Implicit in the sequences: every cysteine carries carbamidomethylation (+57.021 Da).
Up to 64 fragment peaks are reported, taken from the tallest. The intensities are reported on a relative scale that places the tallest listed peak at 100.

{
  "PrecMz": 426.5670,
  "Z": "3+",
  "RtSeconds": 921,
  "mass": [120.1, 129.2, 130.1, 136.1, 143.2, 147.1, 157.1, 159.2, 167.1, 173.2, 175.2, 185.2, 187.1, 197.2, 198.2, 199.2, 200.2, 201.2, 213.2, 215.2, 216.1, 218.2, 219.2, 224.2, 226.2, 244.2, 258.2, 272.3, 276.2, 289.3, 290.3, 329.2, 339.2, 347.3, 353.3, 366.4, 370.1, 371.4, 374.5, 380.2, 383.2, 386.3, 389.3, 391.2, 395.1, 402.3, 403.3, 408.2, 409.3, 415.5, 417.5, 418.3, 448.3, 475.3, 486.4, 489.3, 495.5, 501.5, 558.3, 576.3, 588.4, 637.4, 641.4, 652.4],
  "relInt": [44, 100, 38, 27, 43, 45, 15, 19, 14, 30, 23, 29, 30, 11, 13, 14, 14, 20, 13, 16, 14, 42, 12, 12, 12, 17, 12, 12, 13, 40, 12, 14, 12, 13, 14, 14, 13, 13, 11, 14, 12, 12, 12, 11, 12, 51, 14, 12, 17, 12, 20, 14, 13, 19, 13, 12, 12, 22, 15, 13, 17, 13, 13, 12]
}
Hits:
- KCSVTNSVIAAK 99%
Mods: only the fixed ones
Precursor mass error: -1.4 ppm
Protein match: 40S ribosomal protein S21 (A0A913WTC3)
Protein's organism: Exaiptasia diaphana
Neutral mass: 1276.679 Da
Peak identities: 129.2 [y1-H2O]; 147.1 [y1]; 201.2 [y2-NH3]; 218.2 [y2]; 272.3 [y3-NH3 or b2-NH3]; 289.3 [y3]; 389.3 [b7^2]; 402.3 [y4]; 403.3 [y4 M+1]; 475.3 [b4]; 495.5 [y10^2 or b9^2]; 501.5 [y5]; 558.3 [b5-H2O]; 576.3 [b5]; 588.4 [y6]

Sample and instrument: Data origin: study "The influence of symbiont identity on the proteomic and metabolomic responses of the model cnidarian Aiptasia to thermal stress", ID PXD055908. Species: Exaiptasia diaphana. Sample details: material: host tissue fraction (symbionts removed). Proteolytic enzyme: trypsin. Instrument: Orbitrap Fusion Lumos, HCD. Fragment tolerance: 0.5 m/z.